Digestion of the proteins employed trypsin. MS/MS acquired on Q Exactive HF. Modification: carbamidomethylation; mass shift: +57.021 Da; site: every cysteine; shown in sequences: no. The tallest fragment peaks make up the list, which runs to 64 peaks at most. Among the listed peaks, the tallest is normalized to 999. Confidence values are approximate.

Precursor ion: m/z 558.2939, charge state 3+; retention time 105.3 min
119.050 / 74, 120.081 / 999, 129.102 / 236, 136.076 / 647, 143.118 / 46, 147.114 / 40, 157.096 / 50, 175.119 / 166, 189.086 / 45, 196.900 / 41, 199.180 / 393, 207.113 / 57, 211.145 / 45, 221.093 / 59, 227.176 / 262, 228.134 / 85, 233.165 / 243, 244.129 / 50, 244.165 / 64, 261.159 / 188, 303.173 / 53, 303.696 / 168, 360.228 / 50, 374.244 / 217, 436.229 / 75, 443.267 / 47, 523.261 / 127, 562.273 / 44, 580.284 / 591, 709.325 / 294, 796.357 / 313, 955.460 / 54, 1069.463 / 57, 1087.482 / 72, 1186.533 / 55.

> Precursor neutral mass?
Multiplying (m/z − 1.00728) by 3 gives a neutral mass of 1671.860 Da.

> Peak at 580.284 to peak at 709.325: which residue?
Taking the difference yields 129.041, in agreement with glutamate (E), residue mass 129.043.

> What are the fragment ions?
175.119: y1+ +R
436.229: y3+ +FN
523.261: y4+ +S
580.284: y5+ +G
709.325: y6+ +E
796.357: y7+ +S
1087.482: y10+ +GSF
227.176: b2+ +IL
374.244: b3+ +F
562.273: y5-H2O+
1069.463: y10-H2O+
199.180: a2+
129.102: int(VG-CO)
157.096: int(VG)
233.165: int(LF-CO)
244.129: int(VGS)
261.159: int(LF)
360.228: int(FIV)
120.081: imm. F

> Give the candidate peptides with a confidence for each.
ILFIVGSFSEGSFNR
How sure: 99%

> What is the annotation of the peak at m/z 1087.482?
The m/z 1087.482 peak is y10+, meaning the last 10 residues (GSFSEGSFNR), charge 1+.

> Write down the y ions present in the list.
y1, y3, y4, y5, y6, y7 and y10.

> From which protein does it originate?
NAD(P)H-dependent oxidoreductase (IGS65_008285, A0AAX1K1U3), residues 5 to 19.

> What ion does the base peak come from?
Ion: imm. F. m/z: 120.081. Corresponds to the immonium ion of phenylalanine.